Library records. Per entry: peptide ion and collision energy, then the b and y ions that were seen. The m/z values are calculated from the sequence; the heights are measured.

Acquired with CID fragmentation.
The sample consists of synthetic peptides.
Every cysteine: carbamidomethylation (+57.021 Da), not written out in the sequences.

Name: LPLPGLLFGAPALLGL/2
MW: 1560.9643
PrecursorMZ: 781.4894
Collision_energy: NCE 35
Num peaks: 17
302.207 69 y3
324.228 34 b3
415.292 34 y4
583.381 723 y6
591.386 103 b6
654.419 34 y7
704.471 241 b7
711.440 155 y8
851.539 207 b8
858.508 207 y9
908.560 52 b9
971.592 103 y10
979.598 999 b10
1147.687 362 b12
1238.751 86 y13
1260.771 689 b13
1373.855 34 b14

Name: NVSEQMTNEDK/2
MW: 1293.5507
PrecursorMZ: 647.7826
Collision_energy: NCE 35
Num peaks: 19
214.119 120 b2
262.140 30 y2
301.151 10 b3
391.182 30 y3
430.193 20 b4
505.225 80 y4
541.227 60 y9++
558.252 50 b5
590.761 50 y10++
606.273 110 y5
689.292 70 b6
737.313 120 y6
790.340 40 b7
865.372 140 y7
904.383 20 b8
994.415 100 y8
1033.426 40 b9
1081.447 999 y9
1148.452 30 b10

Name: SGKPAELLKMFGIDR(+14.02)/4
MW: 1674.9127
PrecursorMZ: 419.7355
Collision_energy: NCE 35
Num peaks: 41
145.061 20 b2
189.135 140 y1
209.126 60 y3++
221.126 30 b5++
237.637 40 y4++
273.156 20 b3
285.648 370 b6++
294.162 10 y7+++
304.162 729 y2
308.855 20 b9+++
311.171 50 y5++
331.857 90 y8+++
342.190 420 b7++
352.535 30 b10+++
369.551 350 y9+++
370.208 80 b4
376.692 230 y6++
398.732 80 b8++
401.558 60 b11+++
412.565 30 y10+++
436.244 10 y11+++
441.246 340 b5
458.260 20 b13+++
462.779 50 b9++
468.595 30 y12+++
474.267 160 y4
497.281 999 y8++
511.294 80 y13+++
528.299 170 b10++
530.301 210 y14+++
553.823 889 y9++
570.288 320 b6
601.834 150 b11++
618.344 30 y10++
621.336 90 y5
630.344 529 b12++
683.372 90 b7
686.886 30 b13++
702.389 50 y12++
752.376 30 y6
796.456 50 b8

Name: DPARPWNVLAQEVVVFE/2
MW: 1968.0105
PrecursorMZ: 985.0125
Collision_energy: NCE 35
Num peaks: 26
295.129 20 y2
394.197 40 y3
440.225 60 b4
493.266 30 y4
592.334 20 y5
624.828 20 b11++
689.349 80 b12++
721.377 20 y6
723.357 30 b6
738.883 360 b13++
788.418 719 b14++
837.952 999 b15++
849.435 40 y7
911.486 529 b16++
920.472 40 y8
927.499 20 y16++
936.469 70 b8
1033.556 10 y9
1049.553 100 b9
1120.590 90 b10
1248.648 80 b11
1377.691 40 b12
1476.759 80 b13
1529.800 10 y13
1575.828 110 b14
1674.896 40 b15

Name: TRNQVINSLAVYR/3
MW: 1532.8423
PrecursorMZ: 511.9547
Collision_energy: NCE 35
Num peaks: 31
175.119 123 y1
219.129 37 y3++
254.648 25 y4++
258.156 37 b2
300.167 259 b5++
311.190 37 y5++
338.182 271 y2
354.706 49 y6++
356.709 617 b6++
372.199 25 b3
411.727 296 y7++
413.730 185 b7++
437.251 567 y3
457.246 432 b8++
468.269 185 y8++
500.258 801 b4
508.288 999 y4
549.307 456 b10++
581.833 148 y10++
598.841 99 b11++
599.326 432 b5
621.372 259 y5
638.854 37 y11++
680.373 86 b12++
708.404 222 y6
712.410 222 b6
716.905 25 y12++
822.447 444 y7
826.453 74 b7
913.485 74 b8
935.531 62 y8